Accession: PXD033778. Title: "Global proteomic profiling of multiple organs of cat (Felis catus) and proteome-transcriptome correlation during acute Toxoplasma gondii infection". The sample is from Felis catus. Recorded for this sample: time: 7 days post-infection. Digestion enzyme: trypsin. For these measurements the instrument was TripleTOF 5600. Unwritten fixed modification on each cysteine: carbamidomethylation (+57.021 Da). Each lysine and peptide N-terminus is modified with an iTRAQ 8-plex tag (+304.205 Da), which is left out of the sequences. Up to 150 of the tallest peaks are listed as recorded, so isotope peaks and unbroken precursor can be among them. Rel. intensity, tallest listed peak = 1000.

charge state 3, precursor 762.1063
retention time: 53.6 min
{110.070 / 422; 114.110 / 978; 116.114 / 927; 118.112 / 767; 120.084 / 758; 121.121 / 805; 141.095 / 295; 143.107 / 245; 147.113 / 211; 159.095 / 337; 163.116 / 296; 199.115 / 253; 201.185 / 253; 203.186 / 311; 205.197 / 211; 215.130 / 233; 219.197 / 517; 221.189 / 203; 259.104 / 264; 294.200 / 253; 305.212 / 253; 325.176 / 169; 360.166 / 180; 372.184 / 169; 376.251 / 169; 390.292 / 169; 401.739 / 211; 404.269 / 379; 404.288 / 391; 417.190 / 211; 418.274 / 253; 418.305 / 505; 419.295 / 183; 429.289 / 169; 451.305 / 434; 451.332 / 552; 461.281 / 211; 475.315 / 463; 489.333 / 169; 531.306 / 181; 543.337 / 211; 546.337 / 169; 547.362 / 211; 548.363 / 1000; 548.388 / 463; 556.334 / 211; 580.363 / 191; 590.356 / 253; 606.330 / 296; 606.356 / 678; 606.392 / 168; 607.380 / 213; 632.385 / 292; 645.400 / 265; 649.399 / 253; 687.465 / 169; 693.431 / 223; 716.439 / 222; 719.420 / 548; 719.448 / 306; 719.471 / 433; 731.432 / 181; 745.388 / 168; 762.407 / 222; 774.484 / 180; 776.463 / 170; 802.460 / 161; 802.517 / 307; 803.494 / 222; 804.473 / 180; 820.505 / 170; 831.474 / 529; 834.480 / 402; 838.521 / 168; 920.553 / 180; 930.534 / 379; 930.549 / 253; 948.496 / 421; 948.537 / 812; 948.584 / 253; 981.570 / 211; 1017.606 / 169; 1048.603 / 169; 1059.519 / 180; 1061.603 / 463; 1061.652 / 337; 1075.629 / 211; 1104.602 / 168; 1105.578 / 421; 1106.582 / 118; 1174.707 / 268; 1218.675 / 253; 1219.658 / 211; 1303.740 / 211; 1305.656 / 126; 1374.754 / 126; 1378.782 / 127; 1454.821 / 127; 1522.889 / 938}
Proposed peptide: VAMLTQILEFGQTPK 99%
Modified residues: only the fixed ones
Formula: C90[13C]14H174N24[15N]2O28S
Theoretical neutral mass: 2283.3122 Da
Precursor mass error: -6.6 ppm
Intensity explained: 34%
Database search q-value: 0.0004
Measured neutral mass: 2283.297 Da
Order not fixed by the main ion series: G11-T13, P14-K15
Peak identities: {"548.363": "y2+", "834.480": "y5+", "981.570": "y6+", "404.288": "b1+", "475.315": "b2+", "606.356": "b3+", "719.448": "b4+", "820.505": "b5+", "948.537": "b6+", "1061.652": "b7+", "1174.707": "b8+", "1303.740": "b9+", "632.385": "y3-NH3+", "831.474": "y12-NH3++", "802.460": "b5-H2O+", "930.534": "b6-H2O+", "920.553": "a6+", "305.212": "cleaved tag", "114.110": "reporter", "116.114": "reporter", "118.112": "reporter", "121.121": "reporter"}